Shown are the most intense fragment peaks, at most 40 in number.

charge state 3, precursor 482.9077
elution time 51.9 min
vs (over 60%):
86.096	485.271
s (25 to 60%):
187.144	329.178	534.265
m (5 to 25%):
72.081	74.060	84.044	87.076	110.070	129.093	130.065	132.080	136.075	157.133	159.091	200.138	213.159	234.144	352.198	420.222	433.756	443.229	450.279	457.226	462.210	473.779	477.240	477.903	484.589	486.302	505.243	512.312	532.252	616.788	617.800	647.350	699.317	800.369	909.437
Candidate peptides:
1. TIHWFDLNWSK [high, 99%]
PTMs: none | Observed mass: 1445.701 Da
Interpreted peaks:
- 86.096: immonium L/I
- 534.265: y(4)
- 187.144: a(2)
- 647.350: y(5)
- 74.060: y(1)++
- 800.369: b(6)
- 352.198: b(3)
- 110.070: immonium H
- 477.240: p-NH3+++
- 457.226: b(7)++
- 159.091: immonium W
- 616.788: y(9)++
- 234.144: y(2)
- 420.222: y(3)
- 505.243: b(8)-H2O++
- 909.437: y(7)

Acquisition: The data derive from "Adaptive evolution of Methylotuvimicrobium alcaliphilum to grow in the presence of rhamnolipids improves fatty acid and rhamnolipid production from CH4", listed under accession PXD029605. organism=Methylotuvimicrobium alcaliphilum 20Z. The proteins were cleaved with trypsin. Measurements were performed with 6550 iFunnel Q-TOF LC/MS as the instrument.